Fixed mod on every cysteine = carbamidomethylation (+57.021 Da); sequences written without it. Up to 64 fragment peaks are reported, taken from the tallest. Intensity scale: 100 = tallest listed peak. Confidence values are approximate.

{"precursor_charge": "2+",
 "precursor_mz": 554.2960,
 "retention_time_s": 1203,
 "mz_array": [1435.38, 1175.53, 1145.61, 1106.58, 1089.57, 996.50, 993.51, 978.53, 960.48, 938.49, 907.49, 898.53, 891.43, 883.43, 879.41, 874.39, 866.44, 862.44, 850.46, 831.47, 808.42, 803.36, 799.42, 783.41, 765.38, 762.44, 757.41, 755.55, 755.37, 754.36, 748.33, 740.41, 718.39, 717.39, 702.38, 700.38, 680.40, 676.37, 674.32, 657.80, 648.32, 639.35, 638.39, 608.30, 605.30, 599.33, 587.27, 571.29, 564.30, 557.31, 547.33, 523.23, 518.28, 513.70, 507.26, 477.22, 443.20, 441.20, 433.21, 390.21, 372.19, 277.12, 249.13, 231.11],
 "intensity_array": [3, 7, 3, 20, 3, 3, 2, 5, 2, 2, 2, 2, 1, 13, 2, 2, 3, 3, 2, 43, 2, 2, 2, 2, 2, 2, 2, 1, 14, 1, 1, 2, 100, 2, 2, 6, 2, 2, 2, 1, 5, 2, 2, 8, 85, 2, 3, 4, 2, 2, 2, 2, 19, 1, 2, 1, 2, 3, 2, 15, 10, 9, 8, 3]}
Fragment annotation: 390.21: y4; 518.28: y5; 605.30: y6; 831.47: y8; 978.53: y9; 277.12: b2; 718.39: b6; 372.19: b3-H2O; 700.38: b6-H2O; 757.41: b7-H2O; 249.13: a2
Sequence: EFILSQGASR 99%
Theoretical neutral mass: 1106.5720 Da | Precursor error: +4.9 ppm | Explained intensity: 64% | Bond coverage: 5 of 9 | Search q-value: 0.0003 | Observed mass: 1106.577 Da | Order taken from the database: G7-R10

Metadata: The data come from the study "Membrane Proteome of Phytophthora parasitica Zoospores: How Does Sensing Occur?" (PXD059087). The sample was prepared from Phytophthora nicotianae. Sample details: material: zoospore flagella membrane fraction; time: zoospore stage; medium: V8 liquid medium, then 2% water agar for 7 days, zoospores released in water; extract: membrane-enriched (Mem-PER), SDS-PAGE gel band in-gel tryptic digest. The proteins underwent trypsin digestion. Analysis was carried out on timsTOF Pro.